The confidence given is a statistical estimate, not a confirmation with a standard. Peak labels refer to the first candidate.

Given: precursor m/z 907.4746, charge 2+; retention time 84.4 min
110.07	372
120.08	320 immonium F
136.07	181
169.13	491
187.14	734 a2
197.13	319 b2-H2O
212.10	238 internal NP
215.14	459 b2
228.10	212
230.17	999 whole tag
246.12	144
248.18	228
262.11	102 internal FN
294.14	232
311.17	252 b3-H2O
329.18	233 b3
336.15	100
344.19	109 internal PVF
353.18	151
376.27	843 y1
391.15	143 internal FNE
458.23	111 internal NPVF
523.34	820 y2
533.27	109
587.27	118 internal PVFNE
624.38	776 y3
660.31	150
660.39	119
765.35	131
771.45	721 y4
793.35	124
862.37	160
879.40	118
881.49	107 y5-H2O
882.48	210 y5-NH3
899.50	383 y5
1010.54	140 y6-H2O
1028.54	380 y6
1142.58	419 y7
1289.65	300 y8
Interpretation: TLNPVFNEQFTFK[TMT6plex], probability 99%
Molecular formula: C83[13C]4H129N18[15N]O23
Precursor error: -14.7 ppm
Explained intensity: 75%
Cleavages seen: 10 of 12
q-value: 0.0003
Measured neutral mass: 1812.935 Da
Order taken from the database: T1-L2, P4-V5

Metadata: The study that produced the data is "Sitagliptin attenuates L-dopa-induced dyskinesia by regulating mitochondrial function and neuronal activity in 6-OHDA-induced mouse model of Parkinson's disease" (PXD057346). The sample was sourced from Mus musculus. Sample details: run type: fraction series; material: striatum; mixed conditions: vehicle + L-dopa and sitagliptin + L-dopa; fraction: fraction 05. Protein digestion was performed with trypsin. Fragmentation was carried out by HCD, with Orbitrap Exploris 240 as the instrument.